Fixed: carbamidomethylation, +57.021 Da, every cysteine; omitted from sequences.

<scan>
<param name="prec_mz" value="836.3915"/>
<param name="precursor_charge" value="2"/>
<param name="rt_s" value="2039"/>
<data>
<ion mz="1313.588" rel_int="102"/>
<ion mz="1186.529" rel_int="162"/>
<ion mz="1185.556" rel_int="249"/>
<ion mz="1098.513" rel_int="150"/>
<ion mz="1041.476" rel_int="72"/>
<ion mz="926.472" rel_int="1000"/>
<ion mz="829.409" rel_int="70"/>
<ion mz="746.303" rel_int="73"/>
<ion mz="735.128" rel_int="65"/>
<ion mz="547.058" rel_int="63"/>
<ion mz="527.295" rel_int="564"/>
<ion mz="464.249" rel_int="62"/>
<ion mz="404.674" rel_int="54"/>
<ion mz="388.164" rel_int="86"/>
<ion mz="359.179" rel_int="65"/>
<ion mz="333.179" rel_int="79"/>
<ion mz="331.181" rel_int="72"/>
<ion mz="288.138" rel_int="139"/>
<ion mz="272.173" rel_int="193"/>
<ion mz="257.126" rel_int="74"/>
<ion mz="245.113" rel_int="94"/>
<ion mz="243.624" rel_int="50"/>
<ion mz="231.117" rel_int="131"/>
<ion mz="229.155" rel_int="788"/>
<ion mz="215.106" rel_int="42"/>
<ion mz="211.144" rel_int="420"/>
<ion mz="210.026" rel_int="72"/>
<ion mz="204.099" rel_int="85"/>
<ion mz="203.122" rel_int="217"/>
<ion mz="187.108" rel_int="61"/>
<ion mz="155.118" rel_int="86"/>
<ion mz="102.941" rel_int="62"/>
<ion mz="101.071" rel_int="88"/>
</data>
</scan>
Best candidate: VMGAQSGDPSSGAPGTPR (99%)
PTMs: none | Monoisotopic mass: 1670.7682 Da | Neutral mass: 1670.768 Da
Annotated peaks:
- y2+, 272.173
- y5+, 527.295
- y9+, 829.409
- y10+, 926.472
- y11+, 1041.476
- y12+, 1098.513
- y13+, 1185.556
- y14+, 1313.588
- b2+, 231.117
- b3+, 288.138
- b4+, 359.179
- b8+, 746.303
- a2+, 203.122
- a4+, 331.181
- internal GAQ, 257.126
- internal MGAQ, 388.164
- imm Q, 101.071

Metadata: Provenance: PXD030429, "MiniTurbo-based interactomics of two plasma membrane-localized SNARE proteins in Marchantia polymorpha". Derived from Marchantia polymorpha. Digest: trypsin. Instrument: Q Exactive (fragmentation by HCD).